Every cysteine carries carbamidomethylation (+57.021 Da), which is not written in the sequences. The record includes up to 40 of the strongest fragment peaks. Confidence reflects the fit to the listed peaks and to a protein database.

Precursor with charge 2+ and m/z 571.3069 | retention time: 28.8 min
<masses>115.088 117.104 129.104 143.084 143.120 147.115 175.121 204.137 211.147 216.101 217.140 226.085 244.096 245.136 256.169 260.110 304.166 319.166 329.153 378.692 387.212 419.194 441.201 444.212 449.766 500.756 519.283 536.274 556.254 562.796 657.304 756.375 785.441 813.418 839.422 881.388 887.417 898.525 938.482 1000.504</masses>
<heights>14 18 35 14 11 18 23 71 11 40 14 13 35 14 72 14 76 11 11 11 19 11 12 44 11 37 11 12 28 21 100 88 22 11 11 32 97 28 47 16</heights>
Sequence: NELNRPVDGK (confidence 0.99)
PTMs: none
Chemical formula: C47H80N16O17
Theoretical neutral mass: 1140.5887 Da
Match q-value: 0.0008
What each peak is: {"y1": 147.115, "y2": 204.137, "y3": 319.166, "y7": 785.441, "y8": 898.525, "y8++": 449.766, "b2": 244.096, "b8": 938.482, "y1-H2O": 129.104, "b2-H2O": 226.085, "a2": 216.101, "parent-NH3++": 562.796}

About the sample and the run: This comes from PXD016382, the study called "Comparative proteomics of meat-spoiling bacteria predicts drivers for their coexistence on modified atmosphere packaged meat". Sample conditions: material: bacterial cells; medium: meat simulation medium; time: exponential growth phase. The digestion used trypsin. Instrument: Q Exactive HF-X (fragmentation by HCD).